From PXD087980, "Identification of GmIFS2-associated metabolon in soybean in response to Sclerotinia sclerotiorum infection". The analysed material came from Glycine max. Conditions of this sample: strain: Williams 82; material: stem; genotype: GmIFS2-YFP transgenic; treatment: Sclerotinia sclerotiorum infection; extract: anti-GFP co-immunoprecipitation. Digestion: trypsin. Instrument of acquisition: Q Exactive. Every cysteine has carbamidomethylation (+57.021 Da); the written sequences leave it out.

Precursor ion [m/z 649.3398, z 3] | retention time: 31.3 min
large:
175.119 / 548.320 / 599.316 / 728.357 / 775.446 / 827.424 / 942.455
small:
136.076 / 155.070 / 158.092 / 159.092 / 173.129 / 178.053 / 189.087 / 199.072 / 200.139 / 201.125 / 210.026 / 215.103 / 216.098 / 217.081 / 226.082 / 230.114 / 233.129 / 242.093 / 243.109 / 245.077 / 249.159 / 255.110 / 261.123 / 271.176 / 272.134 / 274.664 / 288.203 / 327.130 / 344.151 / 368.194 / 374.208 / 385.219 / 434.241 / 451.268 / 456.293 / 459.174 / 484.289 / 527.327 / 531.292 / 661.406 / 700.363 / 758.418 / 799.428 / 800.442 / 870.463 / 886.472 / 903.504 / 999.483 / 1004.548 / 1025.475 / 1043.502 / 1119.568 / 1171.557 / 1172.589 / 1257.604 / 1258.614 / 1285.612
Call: DRLVDEVDTQNLPYIR (99%)
Chemical formula: C84H136N24O29; Monoisotopic mass: 1944.9905 Da; Matched intensity: 91%; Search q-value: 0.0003
Peak identities: immonium Y = 136.076; y1-17 = 158.092; y1 = 175.119; int DT-28 = 189.087; int DT-18 = 199.072; int VD = 215.103; int DT = 217.081; int TQ = 230.114; int PY-28 = 233.129; int QN = 243.109; int DE = 245.077; b2-17 = 255.110; int PY = 261.123; y2-17 = 271.176; b2 = 272.134; y4^2+ = 274.664; y2 = 288.203; b3-17 = 368.194; int LPY = 374.208; b3 = 385.219; y3-17 = 434.241; y3 = 451.268; a4 = 456.293; int DEVD = 459.174; b4 = 484.289; y4-17 = 531.292; y4 = 548.320; b5 = 599.316; y5 = 661.406; a6 = 700.363; b6 = 728.357; y6-17 = 758.418; y6 = 775.446; a7 = 799.428; b7 = 827.424; y7-17 = 886.472; y7 = 903.504; b8 = 942.455; y8 = 1004.548; b9 = 1043.502; y9 = 1119.568; b10 = 1171.557; a11 = 1257.604; a11 isotope = 1258.614; b11 = 1285.612